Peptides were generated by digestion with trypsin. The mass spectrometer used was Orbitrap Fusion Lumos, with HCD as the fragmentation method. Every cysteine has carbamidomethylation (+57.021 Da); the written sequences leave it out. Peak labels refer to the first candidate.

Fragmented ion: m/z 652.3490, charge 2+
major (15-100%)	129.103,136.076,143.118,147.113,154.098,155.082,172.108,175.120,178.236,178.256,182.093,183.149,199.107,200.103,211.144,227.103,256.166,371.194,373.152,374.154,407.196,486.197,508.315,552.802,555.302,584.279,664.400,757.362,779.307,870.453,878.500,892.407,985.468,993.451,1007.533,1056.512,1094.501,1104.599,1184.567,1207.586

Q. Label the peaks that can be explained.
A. y1 (147.113) | y4 (508.315) | y6 (664.400) | y8 (878.500) | y10 (1104.599) | y10(2+) (552.802) | b2 (200.103) | y1-18 (129.103) | b2-18 (182.093) | a2 (172.108) | internal GVV (256.166) | internal VDGV (371.194) | Imm-Y (136.076)

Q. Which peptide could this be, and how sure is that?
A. QAPEVDGVVYVK
ID confidence: 0.99
Alternative assignments: none close
Probable second peptide in the scan: DGGGQAIAVQADISDHTAAR (3+, m/z 651.65): y1 (175.120) | b6 (486.197) | y5 (555.302) | y7 (757.362) | y9 (985.468) | y10 (1056.512) | y11 (1184.567)